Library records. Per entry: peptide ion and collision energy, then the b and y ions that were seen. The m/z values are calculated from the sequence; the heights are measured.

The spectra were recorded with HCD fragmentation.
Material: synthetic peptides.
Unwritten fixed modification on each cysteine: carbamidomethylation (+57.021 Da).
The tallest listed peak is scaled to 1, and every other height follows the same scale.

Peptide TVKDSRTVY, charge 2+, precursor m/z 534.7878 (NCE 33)
<peaks>
967.521:0.020 <y8>
887.495:0.020 <b8>
868.452:1.000 <y7>
788.426:0.020 <b7>
740.357:0.790 <y6>
687.378:0.090 <b6>
625.330:0.500 <y5>
538.298:0.020 <y4>
484.264:0.110 <y8++>
444.245:0.110 <b4>
434.730:0.810 <y7++>
394.717:0.020 <b7++>
344.193:0.060 <b6++>
281.150:0.020 <y2>
201.123:0.190 <b2>
182.081:0.110 <y1>
</peaks>

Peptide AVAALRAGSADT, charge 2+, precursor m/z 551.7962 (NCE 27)
<peaks>
983.527:0.080 <b11>
932.480:0.550 <y10>
868.500:0.100 <b10>
861.442:0.170 <y9>
797.463:0.040 <b9>
790.405:0.150 <y8>
710.431:0.040 <b8>
677.321:0.100 <y7>
653.409:0.030 <b7>
582.372:0.080 <b6>
521.220:0.030 <y6>
516.278:0.010 <y11++>
492.267:0.030 <b11++>
466.743:0.050 <y10++>
450.183:0.010 <y5>
426.271:0.030 <b5>
393.162:0.020 <y4>
327.208:0.030 <b7++>
313.187:0.160 <b4>
306.130:0.020 <y3>
242.150:0.440 <b3>
235.092:0.270 <y2>
171.113:1.000 <b2>
120.066:0.250 <y1>
</peaks>

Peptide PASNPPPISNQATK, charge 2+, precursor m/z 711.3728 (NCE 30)
<peaks>
1253.648:0.086 <y12>
1166.616:0.065 <y11>
1052.573:1.000 <y10>
955.521:0.516 <y9>
858.468:0.172 <y8>
774.414:0.032 <b8>
648.331:0.075 <y6>
561.299:0.032 <y5>
526.790:0.667 <y10++>
478.264:0.118 <y9++>
467.225:0.129 <b5>
429.738:0.032 <y8++>
370.172:0.398 <b4>
319.198:0.011 <y3>
256.129:0.118 <b3>
248.160:0.032 <y2>
169.097:0.140 <b2>
147.113:0.043 <y1>
</peaks>